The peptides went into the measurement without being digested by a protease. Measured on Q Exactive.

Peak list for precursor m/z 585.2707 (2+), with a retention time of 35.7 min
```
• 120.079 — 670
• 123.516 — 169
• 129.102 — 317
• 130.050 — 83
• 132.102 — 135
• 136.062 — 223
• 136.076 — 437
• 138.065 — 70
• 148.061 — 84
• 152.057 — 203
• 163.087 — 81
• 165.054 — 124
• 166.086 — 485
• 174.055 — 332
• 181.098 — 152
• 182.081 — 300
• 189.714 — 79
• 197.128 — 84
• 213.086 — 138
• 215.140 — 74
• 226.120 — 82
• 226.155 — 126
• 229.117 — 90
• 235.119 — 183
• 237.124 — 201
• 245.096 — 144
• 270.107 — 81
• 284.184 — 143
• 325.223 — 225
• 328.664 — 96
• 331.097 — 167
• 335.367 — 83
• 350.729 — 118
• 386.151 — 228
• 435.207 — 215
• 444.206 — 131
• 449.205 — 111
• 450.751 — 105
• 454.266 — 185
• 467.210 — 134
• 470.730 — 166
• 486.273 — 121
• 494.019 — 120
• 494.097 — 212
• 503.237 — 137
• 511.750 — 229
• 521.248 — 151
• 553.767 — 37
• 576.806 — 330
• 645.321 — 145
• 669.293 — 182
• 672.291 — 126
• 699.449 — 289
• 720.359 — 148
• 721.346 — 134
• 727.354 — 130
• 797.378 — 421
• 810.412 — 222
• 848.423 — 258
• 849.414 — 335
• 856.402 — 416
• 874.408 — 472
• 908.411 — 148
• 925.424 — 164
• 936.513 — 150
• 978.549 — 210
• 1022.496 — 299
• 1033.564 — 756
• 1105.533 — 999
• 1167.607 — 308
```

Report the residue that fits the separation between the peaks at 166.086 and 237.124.
The observed gap, 71.038, agrees with the residue mass of alanine (A), 71.037.

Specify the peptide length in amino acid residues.
It has 10 residues.

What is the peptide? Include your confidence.
M[Oxidation]PQKYGPDAF, confident

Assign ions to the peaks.
120.08 F immonium | 166.09 y_1 | 136.08 Y immonium | 797.38 y_7 | 1022.50 y_9 | 511.75 y_9²⁺ | 237.12 y_2 | 669.29 y_6 | 181.10 b_2-CH4SO | 908.41 y_8-NH3 | 245.10 b_2 | 503.24 y_9-NH3²⁺ | 467.21 b_8²⁺ | 721.35 b_6 | 449.21 y_4 | 270.11 internal GPD